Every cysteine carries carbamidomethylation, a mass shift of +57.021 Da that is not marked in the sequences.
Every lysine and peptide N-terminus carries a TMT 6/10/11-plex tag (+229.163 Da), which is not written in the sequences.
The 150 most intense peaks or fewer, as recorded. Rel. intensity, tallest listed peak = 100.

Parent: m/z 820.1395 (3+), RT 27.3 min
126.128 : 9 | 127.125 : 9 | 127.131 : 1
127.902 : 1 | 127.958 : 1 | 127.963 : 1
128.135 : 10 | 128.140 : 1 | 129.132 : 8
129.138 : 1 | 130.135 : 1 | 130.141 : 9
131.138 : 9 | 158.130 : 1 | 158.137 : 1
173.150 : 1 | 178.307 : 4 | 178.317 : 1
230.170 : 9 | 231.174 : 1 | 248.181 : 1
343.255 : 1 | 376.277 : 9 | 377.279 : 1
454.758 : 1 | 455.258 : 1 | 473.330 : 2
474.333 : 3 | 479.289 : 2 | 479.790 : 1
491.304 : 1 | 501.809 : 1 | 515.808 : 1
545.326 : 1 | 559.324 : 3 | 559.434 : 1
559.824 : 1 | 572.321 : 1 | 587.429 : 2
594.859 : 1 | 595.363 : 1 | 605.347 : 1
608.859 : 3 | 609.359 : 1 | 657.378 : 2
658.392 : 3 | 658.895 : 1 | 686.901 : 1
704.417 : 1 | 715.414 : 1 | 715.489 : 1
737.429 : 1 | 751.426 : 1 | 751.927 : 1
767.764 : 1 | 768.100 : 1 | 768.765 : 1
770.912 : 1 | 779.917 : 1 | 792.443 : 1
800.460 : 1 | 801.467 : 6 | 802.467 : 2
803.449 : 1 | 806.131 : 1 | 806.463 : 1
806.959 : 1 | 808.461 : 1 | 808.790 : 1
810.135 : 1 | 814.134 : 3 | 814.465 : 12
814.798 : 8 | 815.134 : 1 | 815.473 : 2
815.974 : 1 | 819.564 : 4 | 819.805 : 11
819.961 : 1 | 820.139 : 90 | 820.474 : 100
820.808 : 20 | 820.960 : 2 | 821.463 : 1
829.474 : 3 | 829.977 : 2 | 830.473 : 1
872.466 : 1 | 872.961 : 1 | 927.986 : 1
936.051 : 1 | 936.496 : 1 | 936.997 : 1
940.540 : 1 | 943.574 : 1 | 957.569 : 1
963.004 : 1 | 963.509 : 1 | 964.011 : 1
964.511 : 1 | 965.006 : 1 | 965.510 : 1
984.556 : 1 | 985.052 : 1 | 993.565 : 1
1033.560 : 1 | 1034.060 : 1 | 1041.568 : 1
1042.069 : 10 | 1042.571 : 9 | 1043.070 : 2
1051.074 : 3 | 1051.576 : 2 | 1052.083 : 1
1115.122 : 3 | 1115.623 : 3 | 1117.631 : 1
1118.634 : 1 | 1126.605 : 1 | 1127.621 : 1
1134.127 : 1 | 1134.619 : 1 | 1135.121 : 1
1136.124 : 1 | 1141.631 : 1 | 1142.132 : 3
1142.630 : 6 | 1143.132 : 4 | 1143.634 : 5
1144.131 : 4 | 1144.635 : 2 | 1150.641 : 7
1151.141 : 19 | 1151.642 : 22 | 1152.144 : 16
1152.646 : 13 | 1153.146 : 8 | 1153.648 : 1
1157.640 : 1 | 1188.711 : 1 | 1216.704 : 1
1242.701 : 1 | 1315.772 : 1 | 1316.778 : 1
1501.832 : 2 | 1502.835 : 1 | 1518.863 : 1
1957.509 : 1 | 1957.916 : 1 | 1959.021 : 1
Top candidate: KQNNSSVVGERPVNDK
Probability correct: 99%
Molecular formula: C96[13C]12H183N28[15N]3O33 | Mass error: +2.4 ppm
Marked peaks:
y1 376.277
y2 491.304
y3 605.347
y4 704.417
y5 801.467
y6 957.569
y6^2 479.289
y8^2 572.321
y9 1242.701
y14^2 872.466
y15^2 936.496
b1 587.429
b2 715.489
b4 943.574
b5^2 515.808
b6 1117.631
b6^2 559.324
b7 1216.704
b7^2 608.859
b8 1315.772
b8^2 658.392
b9^2 686.901
b10 1501.832
b10^2 751.426
b11^2 829.474
b14^2 984.556
b15^2 1042.069
y6-NH3 940.540
y8-NH3 1126.605
y15-NH3^2 927.986
b15-NH3^2 1033.560
a1 559.434
a7 1188.711
parent-H2O^3 814.134
parent-NH3^3 814.465
parent^3 820.139
cleaved tag 230.170
reporter ion 126.128
reporter ion 127.125
reporter ion 127.131
reporter ion 128.135
reporter ion 128.140
reporter ion 129.132
reporter ion 129.138
reporter ion 130.135
reporter ion 130.141
reporter ion 131.138
cleaved tag M+1 231.174
y1 M+1 377.279
y6^2 M+1 479.790
b6^2 M+1 559.824
b7^2 M+1 609.359
b8^2 M+1 658.895
b10^2 M+1 751.927
y5 M+1 802.467
parent-NH3^3 M+1 814.798
parent-NH3^3 M+2 815.134
parent-NH3^3 M+3 815.473
parent^3 M+1 820.474
parent^3 M+2 820.808
b11^2 M+1 829.977
b11^2 M+2 830.473
y14^2 M+1 872.961
y15^2 M+1 936.997
b14^2 M+1 985.052
b15-NH3^2 M+1 1034.060
b15^2 M+1 1042.571
b15^2 M+2 1043.070
b6 M+1 1118.634
b8 M+1 1316.778
b10 M+1 1502.835

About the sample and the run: Sample organism: Arabidopsis thaliana. Proteins were proteolysed with trypsin. Instrument = Orbitrap Fusion Lumos; fragmentation = HCD.